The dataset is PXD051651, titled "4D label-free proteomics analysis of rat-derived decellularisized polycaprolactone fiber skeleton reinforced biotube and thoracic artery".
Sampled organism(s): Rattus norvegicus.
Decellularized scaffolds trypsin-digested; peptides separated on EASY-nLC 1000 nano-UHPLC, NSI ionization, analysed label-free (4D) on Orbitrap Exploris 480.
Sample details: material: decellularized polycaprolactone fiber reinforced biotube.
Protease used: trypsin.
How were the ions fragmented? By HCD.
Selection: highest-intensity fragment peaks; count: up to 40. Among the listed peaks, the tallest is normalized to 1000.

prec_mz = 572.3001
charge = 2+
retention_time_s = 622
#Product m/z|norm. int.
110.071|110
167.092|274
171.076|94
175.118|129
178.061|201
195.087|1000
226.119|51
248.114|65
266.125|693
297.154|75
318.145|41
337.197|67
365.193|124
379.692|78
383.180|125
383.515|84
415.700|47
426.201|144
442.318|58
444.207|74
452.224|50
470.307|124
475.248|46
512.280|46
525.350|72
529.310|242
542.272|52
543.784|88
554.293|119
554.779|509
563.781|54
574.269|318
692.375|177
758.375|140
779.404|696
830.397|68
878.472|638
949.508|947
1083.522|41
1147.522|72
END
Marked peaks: 175.118 is y1, 529.310 is y5, 692.375 is y6, 779.404 is y7, 878.472 is y8, 949.508 is y9, 543.784 is y10^2, 195.087 is b2, 266.125 is b3, 365.193 is b4, 452.224 is b5, 512.280 is y5-NH3, 248.114 is b3-H2O, 167.092 is a2, 337.197 is a4, 563.781 is prec-NH3^2, 110.071 is immonium H
Hits:
  GHAVSYPASVR | high
Mods: none | Precursor mass error: +2.1 ppm | Matched intensity: 67% | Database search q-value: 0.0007 | Order not fixed by the main ion series: P7-V10